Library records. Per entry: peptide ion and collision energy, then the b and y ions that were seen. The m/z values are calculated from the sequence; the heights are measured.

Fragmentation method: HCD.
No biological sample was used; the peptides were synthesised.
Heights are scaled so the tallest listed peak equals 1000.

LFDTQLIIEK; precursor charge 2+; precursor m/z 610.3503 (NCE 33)
147.1128	160 (y1)
261.1598	280 (b2)
276.1554	210 (y2)
376.1867	140 (b3)
389.2395	440 (y3)
422.7606	10 (y7++)
477.2344	40 (b4)
502.3235	310 (y4)
553.8082	10 (y9++)
605.2930	140 (b5)
615.4076	250 (y5)
718.3770	100 (b6)
743.4662	130 (y6)
831.4611	40 (b7)
844.5139	310 (y7)
959.5408	1000 (y8)
1106.6093	290 (y9)

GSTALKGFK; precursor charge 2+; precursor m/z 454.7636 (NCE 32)
145.0608	260 (b2)
147.1128	320 (y1)
246.1084	70 (b3)
294.1812	100 (y2)
317.1456	130 (b4)
332.2130	140 (y6++)
351.2027	550 (y3)
382.7369	490 (y7++)
426.2529	300 (y8++)
479.2976	520 (y4)
592.3817	800 (y5)
615.3461	50 (b7)
663.4188	1000 (y6)
764.4665	650 (y7)

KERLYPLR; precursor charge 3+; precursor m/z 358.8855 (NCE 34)
175.1190	430 (y1)
193.1315	90 (y3++)
288.2030	130 (y2)
345.7003	10 (b5++)
385.2558	600 (y3)
409.2558	210 (y6++)
414.2459	20 (b3)
473.7771	1000 (y7++)
548.3191	80 (y4)
661.4032	80 (y5)

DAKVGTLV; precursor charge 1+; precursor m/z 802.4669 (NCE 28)
187.0713	20 (b2)
231.1703	30 (y2)
315.1663	360 (b3)
389.2395	20 (y4)
414.2347	1000 (b4)
471.2562	310 (b5)
488.3079	180 (y5)
572.3038	390 (b6)
616.4028	250 (y6)
685.3879	720 (b7)
687.4399	180 (y7)

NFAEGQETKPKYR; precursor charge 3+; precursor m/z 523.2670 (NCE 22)
262.1186	204 (b2)
333.1557	61 (b3)
553.8013	143 (y9++)
618.3226	265 (y10++)
653.8411	1000 (y11++)
727.3754	41 (y12++)

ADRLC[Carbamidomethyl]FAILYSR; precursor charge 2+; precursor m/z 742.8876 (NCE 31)
175.1190	220 (y1)
187.0713	40 (b2)
262.1510	60 (y2)
343.1725	130 (b3)
417.7000	30 (b7++)
425.2143	80 (y3)
456.2565	20 (b4)
474.2420	40 (b8++)
530.7841	20 (b9++)
538.2984	110 (y4)
616.2872	20 (b5)
649.8555	1000 (y10++)
651.3824	80 (y5)
722.4196	130 (y6)
763.3556	20 (b6)
834.3927	90 (b7)
869.4880	140 (y7)
947.4767	170 (b8)
1029.5186	200 (y8)
1060.5608	190 (b9)
1142.6027	160 (y9)
1223.6241	70 (b10)
1310.6561	70 (b11)

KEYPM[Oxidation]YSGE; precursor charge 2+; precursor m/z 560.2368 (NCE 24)
148.0604	450 (y1)
205.0819	650 (y2)
258.1448	80 (b2)
292.1139	310 (y3)
333.1518	80 (b5++)
414.6835	50 (b6++)
421.2082	1000 (b3)
455.1772	180 (y4)
458.1995	180 (b7++)
486.7102	60 (b8++)
518.2609	40 (b4)
602.2126	50 (y5)
665.2963	240 (b5)
699.2654	670 (y6)
828.3597	230 (b6)
862.3287	70 (y7)
915.3917	260 (b7)
972.4131	130 (b8)

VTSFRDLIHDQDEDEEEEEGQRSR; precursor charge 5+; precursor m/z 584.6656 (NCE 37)
175.1190	220 (y1)
201.1234	220 (b2)
209.6297	10 (y3++)
262.1510	220 (y2)
273.6590	20 (y4++)
296.1661	20 (b5++)
302.1697	670 (y5++)
366.6910	560 (y6++)
418.2521	30 (y3)
431.2123	690 (y7++)
495.7336	1000 (y8++)
535.2931	80 (b9++)
546.3107	20 (y4)
560.2549	820 (y9++)
591.3250	70 (b5)
592.8066	160 (b10++)
603.3322	140 (y5)
624.7762	690 (y10++)
656.8359	90 (b11++)
663.2668	290 (y16+++)
682.2897	410 (y11++)
714.3493	280 (b12++)
738.6562	20 (y18+++)
746.8110	340 (y12++)
778.8706	80 (b13++)
804.3244	280 (y13++)
819.4359	100 (b7)
836.3841	210 (b14++)
868.3537	180 (y14++)
900.9054	30 (b15++)
907.0657	10 (y22+++)
925.8672	350 (y15++)
932.5200	240 (b8)
965.4267	10 (b16++)
994.3967	80 (y16++)
1069.5789	70 (b9)
1184.6058	30 (b10)

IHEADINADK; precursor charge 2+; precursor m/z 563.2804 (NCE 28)
147.1128	60 (y1)
251.1503	620 (b2)
262.1397	50 (y2)
333.1768	30 (y3)
380.1928	150 (b3)
447.2198	30 (y4)
451.2299	20 (b4)
506.7383	1000 (y9++)
560.3038	60 (y5)
566.2569	40 (b5)
675.3308	20 (y6)
679.3409	10 (b6)
746.3679	90 (y7)
875.4105	350 (y8)
979.4479	20 (b9)
1012.4694	10 (y9)

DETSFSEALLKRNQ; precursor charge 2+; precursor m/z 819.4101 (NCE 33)
147.0764	378 (y1)
245.0768	919 (b2)
261.1194	41 (y2)
346.1245	297 (b3)
417.2205	419 (y3)
421.7640	68 (y7++)
433.1565	122 (b4)
486.2853	54 (y8++)
529.8013	176 (y9++)
545.3154	473 (y4)
580.2249	27 (b5)
603.3355	230 (y10++)
646.8515	216 (y11++)
658.3995	1000 (y5)
689.3541	41 (b12++)
697.3754	297 (y12++)
746.3755	68 (b13++)
761.8966	95 (y13++)
771.4835	365 (y6)
796.2996	27 (b7)
842.5207	419 (y7)
867.3367	54 (b8)
971.5632	270 (y8)
1058.5953	648 (y9)
1205.6637	230 (y10)
1292.6957	176 (y11)
1393.7434	149 (y12)